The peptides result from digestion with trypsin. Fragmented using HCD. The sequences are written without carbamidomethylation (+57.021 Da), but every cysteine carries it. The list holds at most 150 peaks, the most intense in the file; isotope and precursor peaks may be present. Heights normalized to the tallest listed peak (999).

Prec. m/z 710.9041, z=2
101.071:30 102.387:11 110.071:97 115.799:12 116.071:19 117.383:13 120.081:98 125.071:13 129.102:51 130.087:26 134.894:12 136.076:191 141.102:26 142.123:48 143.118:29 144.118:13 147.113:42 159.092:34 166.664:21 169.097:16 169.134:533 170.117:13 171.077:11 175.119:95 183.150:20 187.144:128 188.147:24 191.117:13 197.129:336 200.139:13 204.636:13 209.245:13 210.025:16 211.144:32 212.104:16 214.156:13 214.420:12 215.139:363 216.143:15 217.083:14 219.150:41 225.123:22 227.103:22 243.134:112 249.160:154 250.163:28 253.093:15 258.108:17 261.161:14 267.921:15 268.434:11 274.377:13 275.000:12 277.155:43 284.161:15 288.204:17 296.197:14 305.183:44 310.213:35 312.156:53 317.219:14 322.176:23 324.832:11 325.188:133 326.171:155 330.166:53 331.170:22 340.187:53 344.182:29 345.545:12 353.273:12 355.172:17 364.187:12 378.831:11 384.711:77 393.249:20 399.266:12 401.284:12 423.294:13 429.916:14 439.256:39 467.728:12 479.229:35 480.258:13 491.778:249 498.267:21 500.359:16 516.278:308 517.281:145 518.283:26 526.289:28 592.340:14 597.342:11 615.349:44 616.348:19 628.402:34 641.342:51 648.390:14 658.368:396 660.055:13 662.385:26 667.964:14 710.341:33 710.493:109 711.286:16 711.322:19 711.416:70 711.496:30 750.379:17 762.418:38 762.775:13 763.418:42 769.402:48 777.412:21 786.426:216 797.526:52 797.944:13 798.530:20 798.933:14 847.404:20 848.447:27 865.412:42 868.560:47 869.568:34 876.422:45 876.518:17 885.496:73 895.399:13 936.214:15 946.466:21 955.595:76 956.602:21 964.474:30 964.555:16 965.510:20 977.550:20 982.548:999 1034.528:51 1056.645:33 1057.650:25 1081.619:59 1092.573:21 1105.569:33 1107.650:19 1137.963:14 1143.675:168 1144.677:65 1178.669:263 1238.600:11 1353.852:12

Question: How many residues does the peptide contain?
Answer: Number of residues: 12.

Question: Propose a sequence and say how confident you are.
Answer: EIPVPVQPSWLR
Confidence: 99%

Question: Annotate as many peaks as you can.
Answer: immonium Q at 101.071 | immonium W at 159.092 | internal-PV-CO at 169.134 | y1 at 175.119 | internal-IP-CO at 183.150 | internal-PV at 197.129 | internal-IP at 211.144 | a2 at 215.139 | a2 13C at 216.143 | b2-H2O at 225.123 | b2 at 243.134 | y2 at 288.204 | internal-VPV at 296.197 | internal-IPV at 310.213 | b3-H2O at 322.176 | internal-PVQ at 325.188 | b3 at 340.187 | y6-H2O^2+ at 384.711 | internal-PVPV at 393.249 | b4 at 439.256 | y8^2+ at 491.778 | y5-NH3 at 641.342 | y5 at 658.368 | y6-NH3 at 769.402 | y6 at 786.426 | y7 at 885.496 | y8 at 982.548 | y9 at 1081.619 | y10 at 1178.669

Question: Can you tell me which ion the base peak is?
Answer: The peak at m/z 982.548 belongs to y8, i.e. the last 8 residues (PVQPSWLR), charge 1+.

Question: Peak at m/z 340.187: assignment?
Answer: m/z 340.187 corresponds to b3, i.e. the first 3 residues (EIP), charge 1+.

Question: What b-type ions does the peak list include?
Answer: b2, b3 and b4.

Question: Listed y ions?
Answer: y1, y2, y5, y6, y7, y8, y9 and y10.